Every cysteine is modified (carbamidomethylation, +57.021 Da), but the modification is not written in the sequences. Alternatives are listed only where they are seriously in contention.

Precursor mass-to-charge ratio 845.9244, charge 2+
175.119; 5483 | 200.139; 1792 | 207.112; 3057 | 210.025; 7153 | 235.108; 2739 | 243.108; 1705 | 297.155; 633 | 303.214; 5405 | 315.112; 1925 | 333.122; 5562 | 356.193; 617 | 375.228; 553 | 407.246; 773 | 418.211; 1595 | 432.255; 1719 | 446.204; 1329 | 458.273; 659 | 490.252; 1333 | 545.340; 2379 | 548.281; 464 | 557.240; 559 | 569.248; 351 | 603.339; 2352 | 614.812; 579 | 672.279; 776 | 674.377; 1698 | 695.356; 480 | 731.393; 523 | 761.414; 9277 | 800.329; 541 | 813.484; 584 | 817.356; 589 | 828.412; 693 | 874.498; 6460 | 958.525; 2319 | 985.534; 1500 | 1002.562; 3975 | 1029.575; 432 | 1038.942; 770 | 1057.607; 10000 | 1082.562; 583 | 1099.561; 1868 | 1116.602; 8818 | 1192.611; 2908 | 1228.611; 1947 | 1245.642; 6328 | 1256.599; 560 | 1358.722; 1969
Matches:
#1 MSNLENQISEIEKR - confident
Formula: C69H119N21O26S; Monoisotopic mass: 1689.8356 Da; Backbone bonds with an ion: 11 of 13; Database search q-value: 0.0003; Source protein: Leucine-rich repeat-containing protein DDB_G0290503 isoform X1 (LOC106569441, A0ABM3CUI0); Organism: Salmo salar; Residues the ladder does not order: M1-N3
Peak labels: y1 = 175.119, y2 = 303.214, y3 = 432.255, y4 = 545.340, y5 = 674.377, y6 = 761.414, y7 = 874.498, y8 = 1002.562, y9 = 1116.602, y10 = 1245.642, y11 = 1358.722, b3 = 333.122, b4 = 446.204, b7 = 817.356, y8-17 = 985.534, y9-17 = 1099.561, y10-17 = 1228.611, y10-17^2 = 614.812, b3-18 = 315.112, b5-18 = 557.240, b7-17 = 800.329, a4 = 418.211, int(NQ) = 243.108, int(NQI) = 356.193

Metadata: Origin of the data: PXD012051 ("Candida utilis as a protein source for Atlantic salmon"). The biological source of the sample is Salmo salar. Experimental condition: material: blood plasma. Protein cleavage by trypsin. Data acquired on Q Exactive.